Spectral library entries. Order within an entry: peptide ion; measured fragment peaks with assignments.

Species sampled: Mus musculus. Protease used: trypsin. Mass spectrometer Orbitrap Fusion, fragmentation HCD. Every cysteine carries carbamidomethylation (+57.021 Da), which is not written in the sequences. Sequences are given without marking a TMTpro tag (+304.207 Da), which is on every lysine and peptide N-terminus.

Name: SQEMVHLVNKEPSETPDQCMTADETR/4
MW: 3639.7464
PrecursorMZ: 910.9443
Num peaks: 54
104.053 7 imm(M)
110.072 45 imm(H)
110.075 6
112.760 5
119.038 5
146.689 7
172.249 6
173.494 38
173.504 55
182.315 7
201.833 7
206.488 7
225.706 8
251.152 12 internal HL
264.907 8
276.166 16 y2
388.289 8
403.460 8
405.210 23 y3
417.796 8
451.321 13
476.828 10
476.872 11
494.767 12
508.764 100 b6(2+)
565.307 29 b7(2+)
592.012 11
592.345 28 b10(3+)
614.841 11 b8(2+)
635.359 47 b11(3+)
649.351 26 b3
662.271 16 y11(2+)
692.324 13 y6
739.738 19 b14(3+)
780.391 52 b4
823.364 15 y7
870.500 12
878.458 13
879.459 81 b5
888.020 10 b10(2+)
952.532 10 b11(2+)
983.395 16 y8
1016.525 14 b6
1086.672 9
1111.458 23 y9
1161.877 10
1162.898 14
1187.607 10
1207.058 18 y18(2+)
1256.589 19 y19(2+)
1323.533 33 y11
1737.718 17 y15
1827.017 9
1865.478 11
Probability: 99%

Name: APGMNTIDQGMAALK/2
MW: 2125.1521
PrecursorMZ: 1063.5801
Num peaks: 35
104.403 6
113.093 5
114.478 6
114.755 5
148.060 8
173.493 19
173.502 80
190.174 8
228.198 7
230.171 12
258.127 9
305.216 21 intact tag
348.258 38 a1
376.253 100 b1
380.460 8
451.321 52 y1
477.277 10
477.325 13
477.360 17
527.317 9
564.406 30 y2
635.444 28 y3
706.480 18 y4
729.328 15
775.422 11
876.464 12 b6
894.545 23 y6
895.537 11
1022.603 17 y7
1104.576 14 b8
1168.120 9
1237.317 9
1284.625 9
1751.923 21
1896.027 10
Probability: 99%

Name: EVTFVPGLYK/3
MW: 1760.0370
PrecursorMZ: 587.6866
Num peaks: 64
104.053 2
120.081 50 imm(F)
136.076 10 imm(Y)
143.118 2
155.082 57 internal PG
173.494 3
173.503 8
230.171 9
232.178 2
233.181 4
240.172 10
249.161 4
268.166 33 internal PGL
305.216 10 intact tag
307.697 3 y2(2+)
308.686 8
317.691 2
376.254 2
376.289 2
382.221 2
388.290 6
403.236 8
404.285 7
406.264 5 a1
431.231 3 internal PGLY
434.259 34 b1
434.292 2 y1-NH3
441.277 22 y5(2+)
451.322 81 y1
458.777 4
489.338 5
490.776 5
505.333 5 a2
533.328 31 b2
551.354 11
564.406 5
590.349 10
602.422 6
606.379 4 a3
613.382 3
614.385 80 y2
616.365 46 b3-H2O
622.428 3
633.376 3
634.376 72 b3
650.422 15
658.368 2
662.369 2
709.422 2
727.470 15 y3
735.440 3
737.418 8
753.449 28 a4
763.433 26 b4-H2O
780.443 3
781.445 100 b4
784.491 42 y4
819.493 2
852.518 11 a5
863.530 3
880.513 38 b5
881.541 48 y5
917.468 2
1034.587 6 b7
Probability: 99%